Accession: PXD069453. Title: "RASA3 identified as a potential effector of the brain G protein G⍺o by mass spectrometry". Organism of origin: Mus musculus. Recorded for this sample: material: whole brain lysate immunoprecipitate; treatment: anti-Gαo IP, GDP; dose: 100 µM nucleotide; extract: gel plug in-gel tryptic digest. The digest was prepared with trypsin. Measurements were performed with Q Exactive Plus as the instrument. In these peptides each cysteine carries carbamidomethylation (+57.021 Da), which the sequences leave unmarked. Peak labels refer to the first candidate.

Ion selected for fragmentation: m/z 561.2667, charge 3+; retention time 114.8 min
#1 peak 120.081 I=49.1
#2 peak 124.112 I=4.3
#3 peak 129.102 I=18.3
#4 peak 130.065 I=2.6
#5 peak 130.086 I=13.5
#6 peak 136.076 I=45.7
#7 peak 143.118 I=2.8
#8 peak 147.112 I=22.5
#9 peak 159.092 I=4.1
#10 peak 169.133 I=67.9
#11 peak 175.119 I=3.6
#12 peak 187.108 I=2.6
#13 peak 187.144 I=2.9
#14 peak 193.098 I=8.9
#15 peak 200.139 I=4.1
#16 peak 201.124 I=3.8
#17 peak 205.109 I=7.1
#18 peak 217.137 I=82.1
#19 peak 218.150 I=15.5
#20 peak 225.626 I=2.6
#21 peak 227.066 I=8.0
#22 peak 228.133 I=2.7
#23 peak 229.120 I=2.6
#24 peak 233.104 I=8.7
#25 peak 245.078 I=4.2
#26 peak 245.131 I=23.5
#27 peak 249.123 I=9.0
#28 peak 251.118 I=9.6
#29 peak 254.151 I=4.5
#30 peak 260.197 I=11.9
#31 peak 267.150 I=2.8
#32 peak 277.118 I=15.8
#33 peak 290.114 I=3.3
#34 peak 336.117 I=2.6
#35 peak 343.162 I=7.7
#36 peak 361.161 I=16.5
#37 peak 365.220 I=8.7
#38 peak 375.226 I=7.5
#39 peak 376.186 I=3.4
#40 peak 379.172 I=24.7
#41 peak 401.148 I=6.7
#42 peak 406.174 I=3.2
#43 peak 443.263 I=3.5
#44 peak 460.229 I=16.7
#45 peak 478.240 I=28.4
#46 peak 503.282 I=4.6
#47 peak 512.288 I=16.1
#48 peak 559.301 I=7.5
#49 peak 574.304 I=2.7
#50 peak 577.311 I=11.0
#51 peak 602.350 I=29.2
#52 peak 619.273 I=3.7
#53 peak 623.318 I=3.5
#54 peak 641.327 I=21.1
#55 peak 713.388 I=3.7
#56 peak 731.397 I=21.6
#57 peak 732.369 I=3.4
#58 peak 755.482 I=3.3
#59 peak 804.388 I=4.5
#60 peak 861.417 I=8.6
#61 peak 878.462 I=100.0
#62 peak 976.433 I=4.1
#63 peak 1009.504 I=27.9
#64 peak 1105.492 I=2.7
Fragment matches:
- y1 +K, 147.11
- y2 +A, 218.15
- y3 +F, 365.22
- y4 +F, 512.29
- y5 +E, 641.33
- y6 +Y, 804.39
- y7 +G, 861.42
- y8 +D, 976.43
- y9 +E, 1105.49
- b2 +(+42.01)-AH, 251.12
- b3 +Q, 379.17
- b4 +V, 478.24
- b5 +V, 577.31
- y1-18, 129.10
- y1-17, 130.09
- y2-18, 200.14
- y2-17, 201.12
- y5-18, 623.32
- b2-18, 233.10
- b3-18, 361.16
- b4-18, 460.23
- b5-18, 559.30
- int DGY, 336.12
- F immonium, 120.08
- Y immonium, 136.08
Proposed peptide: (+42.01)-AHQVVEDGYEFFAK (very likely)
Mods: acetylation on the N-terminus
Mass error: -0.1 ppm
Explained intensity: 42%
Bond coverage: 12 of 13
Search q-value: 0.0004
Neutral mass: 1680.778 Da
Residues whose order the peaks leave open: A1-H2